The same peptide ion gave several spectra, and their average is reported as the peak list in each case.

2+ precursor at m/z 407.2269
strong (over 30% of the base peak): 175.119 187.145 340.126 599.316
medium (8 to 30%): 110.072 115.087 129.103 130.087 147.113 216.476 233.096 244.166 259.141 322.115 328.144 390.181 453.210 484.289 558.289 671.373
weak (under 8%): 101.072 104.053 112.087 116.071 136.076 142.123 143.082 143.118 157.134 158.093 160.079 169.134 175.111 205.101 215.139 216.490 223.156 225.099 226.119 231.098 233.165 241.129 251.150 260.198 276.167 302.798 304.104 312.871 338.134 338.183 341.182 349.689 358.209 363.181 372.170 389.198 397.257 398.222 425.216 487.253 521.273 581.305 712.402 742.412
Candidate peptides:
#1 AALAENPK (high, 99%)
Mods: none; Molecular formula: C35H60N10O12; Monoisotopic mass: 812.4392 Da; Explained intensity: 19%; Order not fixed by the main ion series: none
Assignments: a2 115.087, y1-H2O 129.103, y1-NH3 130.087, b2 143.082, y1 147.113, y2 244.166, y3-NH3 341.182, y3 358.209, p-H2O 2+ 398.222, y4 487.253, y5 558.289, y6 671.373, y7 742.412

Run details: Sample source (organism): Escherichia coli. Dissociation method: HCD.